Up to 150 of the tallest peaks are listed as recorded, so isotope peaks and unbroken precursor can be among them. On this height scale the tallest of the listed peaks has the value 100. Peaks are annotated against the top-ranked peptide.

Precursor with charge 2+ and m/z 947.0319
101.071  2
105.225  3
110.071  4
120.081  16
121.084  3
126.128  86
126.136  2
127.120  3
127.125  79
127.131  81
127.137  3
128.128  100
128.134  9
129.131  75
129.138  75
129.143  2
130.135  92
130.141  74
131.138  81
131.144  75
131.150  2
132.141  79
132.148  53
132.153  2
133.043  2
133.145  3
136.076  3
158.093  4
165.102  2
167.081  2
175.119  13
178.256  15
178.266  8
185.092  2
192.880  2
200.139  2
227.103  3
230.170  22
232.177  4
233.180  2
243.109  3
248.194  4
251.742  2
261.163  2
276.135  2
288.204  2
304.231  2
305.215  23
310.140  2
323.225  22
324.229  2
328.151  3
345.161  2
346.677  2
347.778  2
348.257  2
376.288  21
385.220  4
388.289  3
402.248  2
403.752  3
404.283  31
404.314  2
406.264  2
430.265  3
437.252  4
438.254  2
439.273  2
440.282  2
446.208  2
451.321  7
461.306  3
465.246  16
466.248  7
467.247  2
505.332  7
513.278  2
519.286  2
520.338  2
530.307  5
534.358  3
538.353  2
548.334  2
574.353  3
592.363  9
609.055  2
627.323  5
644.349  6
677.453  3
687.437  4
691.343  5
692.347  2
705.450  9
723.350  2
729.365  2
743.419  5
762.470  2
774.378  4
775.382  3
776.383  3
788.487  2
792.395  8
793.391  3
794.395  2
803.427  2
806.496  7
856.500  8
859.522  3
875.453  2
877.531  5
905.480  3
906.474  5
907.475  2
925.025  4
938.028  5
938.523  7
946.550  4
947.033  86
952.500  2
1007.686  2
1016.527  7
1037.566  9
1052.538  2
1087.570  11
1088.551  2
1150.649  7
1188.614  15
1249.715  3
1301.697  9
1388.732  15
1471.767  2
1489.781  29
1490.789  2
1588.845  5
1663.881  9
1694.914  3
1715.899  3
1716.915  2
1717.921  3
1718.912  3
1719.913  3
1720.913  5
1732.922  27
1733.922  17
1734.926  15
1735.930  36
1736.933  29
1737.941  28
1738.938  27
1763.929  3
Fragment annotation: 175.119 y1; 288.204 y2; 402.248 y3; 530.307 y4; 644.349 y5; 743.419 y6; 856.500 y7; 1016.527 y8; 1087.570 y9; 1188.614 y10; 1301.697 y11; 1388.732 y12; 1489.781 y13; 404.283 b1; 505.332 b2; 592.363 b3; 705.450 b4; 806.496 b5; 877.531 b6; 1037.566 b7; 1150.649 b8; 1249.715 b9; 158.093 y1-17; 385.220 y3-17; 513.278 y4-17; 627.323 y5-17; 1471.767 y13-18; 574.353 b3-18; 687.437 b4-18; 788.487 b5-18; 859.522 b6-18; 1588.845 b12-17; 376.288 a1; 677.453 a4; 938.028 precursor-18(2+); 938.523 precursor-17(2+); 947.033 precursor(2+); 243.109 NQ internal; 345.161 AC[Carbamidomethyl]L internal; 446.208 LTAC[Carbamidomethyl] internal; 101.071 imm. Q; 133.043 imm. C(cam); 305.215 cleaved tag; 126.128 reporter; 126.136 reporter; 127.120 reporter; 127.125 reporter; 127.131 reporter; 127.137 reporter; 128.128 reporter; 128.134 reporter; 129.131 reporter; 129.138 reporter; 129.143 reporter; 130.135 reporter; 130.141 reporter; 131.138 reporter; 131.144 reporter; 131.150 reporter; 132.141 reporter; 132.148 reporter; 132.153 reporter; 133.145 reporter; 1490.789 y13 isotope
Peptide: [TMTpro]-VTSLTAC[Carbamidomethyl]LVNQNLR (0.99)
Precursor error: +1.0 ppm
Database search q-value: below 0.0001
Source protein: Thy-1 membrane glycoprotein (Thy1, P01831)
Protein positions: 22-35
Protein's organism: Mus musculus
Neutral mass: 1892.049 Da

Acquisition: The sample was sourced from Mus musculus. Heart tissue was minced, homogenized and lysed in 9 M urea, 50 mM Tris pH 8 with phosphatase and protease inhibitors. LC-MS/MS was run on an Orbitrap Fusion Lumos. Enzyme: trypsin. Instrument and fragmentation method: Orbitrap Fusion Lumos, HCD.